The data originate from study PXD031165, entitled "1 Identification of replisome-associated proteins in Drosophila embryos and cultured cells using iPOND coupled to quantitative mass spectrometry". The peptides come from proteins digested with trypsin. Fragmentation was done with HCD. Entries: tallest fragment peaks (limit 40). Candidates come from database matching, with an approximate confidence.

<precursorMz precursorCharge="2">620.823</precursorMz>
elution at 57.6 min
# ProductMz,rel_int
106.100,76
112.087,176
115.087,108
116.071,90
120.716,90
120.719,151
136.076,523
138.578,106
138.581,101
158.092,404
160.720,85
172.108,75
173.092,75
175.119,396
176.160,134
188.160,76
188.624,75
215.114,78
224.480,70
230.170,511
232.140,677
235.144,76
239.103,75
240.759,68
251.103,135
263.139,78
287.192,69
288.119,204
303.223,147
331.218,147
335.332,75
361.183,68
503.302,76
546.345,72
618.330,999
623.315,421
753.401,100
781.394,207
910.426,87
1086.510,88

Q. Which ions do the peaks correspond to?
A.
175.119  y1
232.140  y2
361.183  y3
623.315  y5
910.426  y8
331.218  b1
503.302  b3
618.330  b4
781.394  b5
158.092  y1-NH3
215.114  y2-NH3
303.223  a1
753.401  a5
173.092  int TA
235.144  int YV-CO
263.139  int YV
288.119  int TAD
112.087  R-NH3 immonium
136.076  Y immonium
230.170  cleaved tag

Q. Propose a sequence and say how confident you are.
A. (+229.16)-TTADYVEGR, secure

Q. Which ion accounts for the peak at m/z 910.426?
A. The peak at m/z 910.426 is assigned to y8, which represents the last 8 residues (TADYVEGR), charge 1+.

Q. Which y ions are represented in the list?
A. y1, y2, y3, y5 and y8.

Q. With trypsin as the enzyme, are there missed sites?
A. Zero.

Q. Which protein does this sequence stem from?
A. RE02581p (Nrd1, Q5U158), residues 918 to 926.